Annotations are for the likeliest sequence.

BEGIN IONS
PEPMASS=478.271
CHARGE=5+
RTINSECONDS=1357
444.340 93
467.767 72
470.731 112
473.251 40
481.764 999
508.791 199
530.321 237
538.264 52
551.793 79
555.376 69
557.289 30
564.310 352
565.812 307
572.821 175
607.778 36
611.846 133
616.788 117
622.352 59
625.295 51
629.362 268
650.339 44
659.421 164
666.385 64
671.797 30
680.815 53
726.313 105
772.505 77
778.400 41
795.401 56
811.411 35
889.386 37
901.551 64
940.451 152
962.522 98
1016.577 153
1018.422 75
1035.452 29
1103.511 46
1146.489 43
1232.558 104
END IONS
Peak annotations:
b(8)-NH3²⁺	473.251
b(8)²⁺	481.764
y(8)²⁺	508.791
b(10)-NH3²⁺	557.289
y(9)-NH3²⁺	564.310
b(10)²⁺	565.812
y(9)²⁺	572.821
b(11)²⁺	622.352
y(10)²⁺	629.362
y(5)	659.421
y(6)	772.505
y(7)	901.551
b(8)	962.522
y(8)	1016.577
Best candidate: ALQHLRENPALQDEIEKKVR
Chance of being right: 90%
Other candidates: none
Bond coverage: 7 of 19 | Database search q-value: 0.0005 | Stretches of unproven order: A1-N8, P9-A10, E16-R20

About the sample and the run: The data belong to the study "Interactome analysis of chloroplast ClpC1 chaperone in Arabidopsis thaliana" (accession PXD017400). The sample was taken from Arabidopsis thaliana. Recorded for this sample: material: rosette leaf, StrepTactin affinity eluate. Enzymatic digestion was performed using trypsin. For these measurements the instrument was Q Exactive.